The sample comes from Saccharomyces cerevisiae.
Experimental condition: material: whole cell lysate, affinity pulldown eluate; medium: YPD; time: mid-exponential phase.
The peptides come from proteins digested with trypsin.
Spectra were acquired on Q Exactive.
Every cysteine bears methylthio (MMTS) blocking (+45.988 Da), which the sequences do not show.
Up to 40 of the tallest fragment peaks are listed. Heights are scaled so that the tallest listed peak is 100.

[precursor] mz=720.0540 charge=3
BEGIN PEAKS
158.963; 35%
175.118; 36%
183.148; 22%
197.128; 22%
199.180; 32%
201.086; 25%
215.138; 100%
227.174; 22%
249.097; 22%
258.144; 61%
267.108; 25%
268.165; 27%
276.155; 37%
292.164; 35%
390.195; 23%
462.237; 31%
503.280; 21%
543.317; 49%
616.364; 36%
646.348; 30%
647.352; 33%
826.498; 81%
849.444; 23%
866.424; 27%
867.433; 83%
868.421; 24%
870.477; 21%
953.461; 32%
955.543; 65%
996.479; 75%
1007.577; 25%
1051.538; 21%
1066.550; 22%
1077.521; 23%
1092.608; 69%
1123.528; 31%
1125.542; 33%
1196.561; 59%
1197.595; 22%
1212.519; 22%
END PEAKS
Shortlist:
#1 GAYKEYIAGIHEGLLGPIEK	0.90
Molecular formula: C100H156N24O29
Theoretical neutral mass: 2157.1470 Da
Explained intensity: 30%
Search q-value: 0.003
Precursor neutral mass: 2157.140 Da
Order taken from the database: G1-G9, G13-L15, G16-I18, E19-K20
Peak annotations: 276.16 = y2; 543.32 = y5; 826.50 = y8; 955.54 = y9; 1092.61 = y10; 953.46 = b9; 1066.55 = b10; 258.14 = y2-H2O; 268.17 = internal LGP